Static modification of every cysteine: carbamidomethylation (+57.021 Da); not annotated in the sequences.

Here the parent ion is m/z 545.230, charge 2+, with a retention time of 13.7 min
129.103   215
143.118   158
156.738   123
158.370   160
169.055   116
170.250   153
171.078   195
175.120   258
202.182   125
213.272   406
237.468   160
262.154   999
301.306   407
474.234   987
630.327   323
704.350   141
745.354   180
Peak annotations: 175.120 (y1 +R), 262.154 (y2 +S), 474.234 (y4 +PD), 630.327 (y6 +GV), 745.354 (y7 +D)
Putative IDs:
  DDNDGVPDSR (confident, 99%)
Modifications: none | Matched intensity: 54% | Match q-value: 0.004 | Taxon: Homo sapiens | Precursor neutral mass: 1088.445 Da | Cleavage: one end was not made by the enzyme | Stretches of unproven order: D1-N3, G5-V6, P7-D8

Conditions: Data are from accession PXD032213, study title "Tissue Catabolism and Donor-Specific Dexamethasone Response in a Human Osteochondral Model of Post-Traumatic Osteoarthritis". The sample was prepared from Homo sapiens. Experimental condition: material: explant culture medium; clinical group: normal (Collins grade 0-1); treatment: no treatment; time: pooled medium days 3-21; medium: low-glucose phenol red-free DMEM. The peptides result from digestion with trypsin. Run on Q Exactive HF-X, fragmented with HCD.